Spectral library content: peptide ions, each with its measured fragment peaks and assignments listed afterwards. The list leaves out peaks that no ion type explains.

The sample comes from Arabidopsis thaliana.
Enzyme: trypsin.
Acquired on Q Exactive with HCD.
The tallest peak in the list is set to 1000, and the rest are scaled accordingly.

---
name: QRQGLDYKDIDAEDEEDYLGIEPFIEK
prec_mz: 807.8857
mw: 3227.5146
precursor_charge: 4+
productMz: [233.165,245.077,245.130,258.145,261.159,268.141,276.156,389.242,487.254,633.361,666.829,667.336,680.350,681.329,698.358,702.338,744.391,762.409,766.864,824.386,861.419,875.486,888.904,932.512,944.410,953.424,989.504,1001.948,1002.422,1010.940,1045.598,1083.467,1092.488,1104.539]
h: [271,93,124,78,210,84,85,92,106,667,79,99,86,87,324,114,143,274,83,208,209,117,130,1000,103,88,122,116,320,575,254,93,84,128]
ion: ["internal FI-CO","internal ED","internal PF","y2-H2O","internal FI","b2-NH3","y2","y3","internal IEPF","y5","b11^2","b11^2+i","b6-H2O","b6-NH3","b6","b12^2","y6-H2O","y6","b13^2","b14^2","b7","y7","b15^2","y8","b16-H2O^2","b16^2","b8","b17-H2O^2","b17-NH3^2","b17^2","y9","b18-H2O^2","b18^2","b9"]
Posterior probability: 99%

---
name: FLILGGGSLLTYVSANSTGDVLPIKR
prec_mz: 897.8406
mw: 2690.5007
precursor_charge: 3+
productMz: [199.181,227.176,233.165,261.160,284.196,303.212,372.190,374.243,513.351,626.434,725.500,840.538,860.977,917.504,998.592,1074.577,1085.630,1094.096,1103.096,1159.636,1199.673,1216.185,1216.683,1270.709,1272.740,1340.736,1357.738,1456.808,1619.875,1720.928,1833.990]
h: [156,97,607,1000,36,33,52,255,357,109,172,27,34,76,106,102,134,48,301,158,234,41,72,173,32,51,572,317,257,296,71]
ion: ["internal LI-CO","internal LI","a2","b2","internal ILG","y2","internal VSAN","b3","y4","y5","y6","y7","y16^2","y17^2","y9","y21^2","y10","y22-H2O^2","y22^2","y23^2","y11","y24^2","y24^2+i","y12","y25^2","y13-NH3","y13","y14","y15","y16","y17"]
Posterior probability: 99%

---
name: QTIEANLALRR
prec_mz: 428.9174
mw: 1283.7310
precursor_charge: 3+
productMz: [101.071,102.056,112.087,157.133,175.119,185.128,186.087,187.144,212.103,213.086,215.140,243.134,314.716,325.187,371.738,407.256,422.914,427.279,454.232,462.772,471.778,498.315,515.345,528.319,578.844,611.396,639.307,725.438,796.472]
h: [140,148,115,86,476,76,142,146,190,83,84,101,107,56,131,777,655,132,67,411,1000,216,80,573,188,89,67,66,74]
ion: ["a1","imm. E","imm. R-NH3","internal LA-CO","y1","internal LA","internal AN","internal TI-CO","b2-H2O","b2-NH3","internal TI","internal IE","y5^2","b3-H2O","y6^2","y7^2","precursor-H2O^3","y3-NH3","b4-H2O","y8-H2O^2","y8^2","y4-NH3","y4","y9^2","y10^2","y5-NH3","b6-H2O","y6-NH3","y7-NH3"]
Posterior probability: 99%

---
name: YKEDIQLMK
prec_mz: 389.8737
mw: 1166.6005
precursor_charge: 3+
productMz: [84.045,84.081,86.097,101.072,102.055,104.053,129.102,130.086,136.076,147.113,268.620,278.153,292.166,502.268,536.233,649.314]
h: [132,261,1000,80,27,159,280,98,208,199,40,92,44,100,86,24]
ion: ["imm. E-H2O","imm. K-NH3","imm. L/I","imm. Q","imm. E","imm. M","y1-H2O","y1-NH3","imm. Y","y1","b4^2","y2","b2","y4-NH3","b4","b5"]
Posterior probability: 99%